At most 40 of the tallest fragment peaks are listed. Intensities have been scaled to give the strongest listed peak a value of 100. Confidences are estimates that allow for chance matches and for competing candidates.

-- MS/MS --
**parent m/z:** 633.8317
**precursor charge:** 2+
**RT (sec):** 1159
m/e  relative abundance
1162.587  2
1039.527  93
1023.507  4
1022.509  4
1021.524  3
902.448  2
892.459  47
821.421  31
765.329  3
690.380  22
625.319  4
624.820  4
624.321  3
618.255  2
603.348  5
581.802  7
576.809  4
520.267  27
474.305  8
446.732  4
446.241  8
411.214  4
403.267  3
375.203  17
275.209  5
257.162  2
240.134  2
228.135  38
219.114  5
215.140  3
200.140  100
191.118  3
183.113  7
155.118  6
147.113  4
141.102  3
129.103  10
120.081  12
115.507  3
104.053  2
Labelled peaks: 104.053: Imm-M; 120.081: Imm-F; 129.103: y1-H2O+; 147.113: y1+; 191.118: internal-FA-CO; 200.140: a2+; 219.114: internal-FA; 228.135: b2+; 257.162: internal-QK; 275.209: y2+; 375.203: b3+; 403.267: y3+; 411.214: y7++; 446.241: b4+; 446.732: y8++; 474.305: y4+; 520.267: y9++; 576.809: y10++; 603.348: y5+; 624.820: p-H2O++; 625.319: p-NH3++; 690.380: y6+; 821.421: y7+; 892.459: y8+; 1021.524: y9-H2O+; 1022.509: y9-NH3+; 1023.507: y9-NH3+ isotope; 1039.527: y9+
First choice: NIFAMSEAQKK (prob. 0.99)
Mods: none
Precursor mass error: +4.0 ppm
Matched intensity: 92%
Source protein: Glutamine synthetase (glnA, O59648)
Neutral mass: 1265.649 Da

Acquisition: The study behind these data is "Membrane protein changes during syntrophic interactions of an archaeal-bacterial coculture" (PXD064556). Species in the dataset: Nitratidesulfovibrio vulgaris str. Hildenborough and Methanococcus maripaludis S2. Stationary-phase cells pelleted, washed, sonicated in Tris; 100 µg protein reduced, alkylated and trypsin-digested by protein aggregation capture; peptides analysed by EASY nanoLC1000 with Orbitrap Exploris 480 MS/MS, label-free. The sample: treatment: monoculture; material: whole cells; medium: CCMA medium, anaerobic, 37 °C; time: stationary phase. Digestion was done with trypsin. Setup: Orbitrap Exploris 480, HCD.